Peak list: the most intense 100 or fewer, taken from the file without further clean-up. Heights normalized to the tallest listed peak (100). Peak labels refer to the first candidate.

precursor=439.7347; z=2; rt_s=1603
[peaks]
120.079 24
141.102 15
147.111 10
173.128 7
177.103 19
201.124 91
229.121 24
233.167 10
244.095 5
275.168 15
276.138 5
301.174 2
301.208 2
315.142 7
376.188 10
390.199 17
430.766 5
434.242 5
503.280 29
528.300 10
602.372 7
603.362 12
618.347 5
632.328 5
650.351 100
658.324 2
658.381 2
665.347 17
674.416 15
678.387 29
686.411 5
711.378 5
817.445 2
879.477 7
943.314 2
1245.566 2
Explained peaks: 147.111 = y1; 275.168 = y3; 390.199 = y4; 503.280 = y5; 650.351 = y6; 229.121 = b2; 376.188 = b3; 201.124 = a2; 244.095 = int DGA; 120.079 = imm F
Peptide candidates:
1. DIFLDGAK - probable, 95%
PTMs: none | Precursor mass error: +0.4 ppm | Explained intensity: 61% | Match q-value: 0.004 | Protein match: alpha-L-fucosidase (LOC101498877, A0A1S2XEL1) | Residues: 202-209 | Taxon: Cicer arietinum | Residues the ladder does not order: D1-I2, G6-A7

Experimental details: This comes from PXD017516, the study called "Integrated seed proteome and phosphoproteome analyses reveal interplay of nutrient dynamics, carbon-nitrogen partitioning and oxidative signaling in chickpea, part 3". The biological source of the sample is Cicer arietinum. Proteolysis: trypsin. Recorded on TripleTOF 6600.